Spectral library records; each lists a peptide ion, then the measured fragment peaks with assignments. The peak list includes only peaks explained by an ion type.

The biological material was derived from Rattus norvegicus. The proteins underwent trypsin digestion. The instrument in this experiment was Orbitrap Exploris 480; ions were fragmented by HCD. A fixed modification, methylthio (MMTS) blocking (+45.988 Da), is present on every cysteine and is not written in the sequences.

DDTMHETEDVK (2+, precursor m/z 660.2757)
246.181,999 y(2);
1074.367,912 b(9);
147.113,629 y(1);
857.399,463 y(7);
129.102,409 y(1)-H2O;
332.109,297 b(3);
130.086,284 y(1)-NH3;
720.339,245 y(6);
729.250,243 b(6);
429.204,241 y(7)^2;
110.071,215 imm(H);
600.209,191 b(5);
545.248,180 y(9)^2;
651.767,171 p-NH3^2;
231.060,166 b(2);
591.299,164 y(5);
651.268,148 p-H2O^2;
959.340,136 b(8);
1173.438,123 b(10);
314.098,115 b(3)-H2O;
602.763,112 y(10)^2;
494.726,112 y(8)^2;
988.443,110 y(8);
572.211,107 a(5);
830.294,93 b(7);
228.171,89 y(2)-H2O;
1056.352,83 b(9)-H2O;
361.205,56 y(3);
267.107,51 HE internal;
304.111,46 a(3);
1089.479,44 y(9);
203.065,44 a(2);
941.327,43 b(8)-H2O;
536.237,39 y(9)-H2O^2;
702.325,39 y(6)-H2O;
537.688,34 b(9)^2;
249.096,28 HE-H2O internal;
269.105,28 MH internal;
490.246,27 y(4);
812.284,24 b(7)-H2O;
445.136,24 b(4)-H2O;
528.679,24 b(9)-H2O^2;
593.750,23 y(10)-H2O^2;
582.193,22 b(5)-H2O
Match probability: 0.99

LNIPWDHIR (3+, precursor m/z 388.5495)
412.214,999 y(6)^2;
823.419,623 y(6);
200.139,527 a(2);
726.367,513 y(5);
228.134,404 b(2);
540.289,330 y(4);
425.261,256 y(3);
175.119,239 y(1);
288.202,182 y(2);
110.071,161 imm(H);
211.108,148 b(2)-NH3;
363.688,92 y(5)^2;
256.143,88 PW-CO internal;
284.139,78 PW internal;
355.173,69 y(5)-NH3^2;
159.091,66 imm(W);
468.758,51 y(7)^2;
806.399,40 y(6)-NH3;
399.169,40 PWD internal;
253.094,40 DH internal;
271.176,31 y(2)-NH3;
213.136,29 y(3)^2
Match probability: 0.99

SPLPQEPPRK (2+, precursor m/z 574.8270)
851.472,999 y(7);
426.240,751 y(7)^2;
185.092,366 b(2);
497.319,275 y(4);
298.175,190 b(3);
157.097,142 a(2);
482.783,120 y(8)^2;
626.362,119 y(5);
964.557,116 y(8);
226.119,93 PQ internal;
754.415,85 y(6);
147.113,83 y(1);
129.103,70 y(1)-H2O;
355.161,55 PQE internal;
652.332,51 b(6);
130.086,46 y(1)-NH3;
531.310,41 y(9)^2;
834.446,34 y(7)-NH3;
183.150,34 PL-CO internal;
280.163,32 b(3)-H2O;
566.311,31 p-NH3^2;
211.144,31 PL internal;
417.731,30 y(7)-NH3^2
Match probability: 0.99

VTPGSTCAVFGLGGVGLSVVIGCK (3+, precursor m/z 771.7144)
921.488,999 y(9);
120.081,719 imm(F);
1134.604,439 y(12);
751.380,413 y(7);
201.123,358 b(2);
173.128,278 a(2);
1077.581,224 y(11);
353.131,216 y(3);
864.472,205 y(8);
466.215,200 y(4);
129.102,150 y(1)-H2O;
565.290,146 y(5);
862.386,145 b(9);
147.112,127 y(1);
1020.552,126 y(10);
664.357,123 y(6);
563.198,117 PGSTCA internal;
1057.526,113 y(22)^2 13C;
228.135,110 GLG internal;
171.114,104 AV internal;
143.119,101 AV-CO internal;
1066.473,98 b(11);
1293.597,85 b(14);
1009.468,77 b(10);
1057.030,76 y(22)^2;
1179.566,70 b(12)
Match probability: 0.90

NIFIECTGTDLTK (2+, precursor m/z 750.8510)
200.139,999 a(2);
1273.580,563 y(11);
228.134,510 b(2);
1013.428,487 y(9);
1126.508,343 y(10);
375.202,322 b(3);
884.384,247 y(8);
120.081,238 imm(F);
233.165,181 IF-CO internal;
634.339,93 y(6);
261.160,88 IF internal;
735.389,87 y(7);
995.419,87 y(9)-H2O;
147.113,77 y(1);
476.272,49 y(4);
248.162,46 y(2);
390.204,38 FIE internal;
1255.582,36 y(11)-H2O;
361.248,35 y(3);
129.103,32 y(1)-H2O;
488.289,31 b(4);
130.086,26 y(1)-NH3;
358.177,25 b(3)-NH3;
1109.484,23 y(10)-NH3;
1256.567,23 y(11)-NH3;
1354.605,19 b(12);
867.356,18 y(8)-NH3
Match probability: 0.90